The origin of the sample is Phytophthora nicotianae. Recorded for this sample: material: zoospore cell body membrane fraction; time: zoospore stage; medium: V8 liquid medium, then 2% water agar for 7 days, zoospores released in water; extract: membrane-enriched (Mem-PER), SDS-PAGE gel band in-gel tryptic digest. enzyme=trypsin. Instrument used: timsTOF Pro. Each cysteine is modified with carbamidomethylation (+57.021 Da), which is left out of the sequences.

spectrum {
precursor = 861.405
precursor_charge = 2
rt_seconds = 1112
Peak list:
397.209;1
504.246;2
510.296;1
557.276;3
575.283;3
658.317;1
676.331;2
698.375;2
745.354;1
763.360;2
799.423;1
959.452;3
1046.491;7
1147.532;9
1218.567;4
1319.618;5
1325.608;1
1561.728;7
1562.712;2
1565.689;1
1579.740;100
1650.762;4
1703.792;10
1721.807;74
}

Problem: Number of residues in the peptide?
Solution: 16 residues.

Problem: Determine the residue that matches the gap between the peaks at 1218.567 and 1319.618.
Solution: That is a gap of 101.051, so it matches threonine (T) (residue mass 101.048).

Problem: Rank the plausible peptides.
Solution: AAPYTATSCTSTLSYK
ID confidence: 99%
Also possible: nothing close

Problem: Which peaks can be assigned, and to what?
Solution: 397.21 y_3+, 504.25 b_5+, 510.30 y_4+, 557.28 b_6-H2O+, 575.28 b_6+, 658.32 b_7-H2O+, 676.33 b_7+, 698.38 y_6+, 745.35 b_8-H2O+, 763.36 b_8+, 799.42 y_7+, 959.45 y_8+, 1046.49 y_9+, 1147.53 y_10+, 1218.57 y_11+, 1319.62 y_12+, 1325.61 b_13+, 1561.73 y_14-H2O+, 1562.71 y_14-NH3+, 1579.74 y_14+, 1650.76 y_15+, 1721.81 parent+

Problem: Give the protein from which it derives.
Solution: Uncharacterized protein (L915_08515, W2GXD3), residues 1449 to 1464 (not unique: other genes encoding it, 1).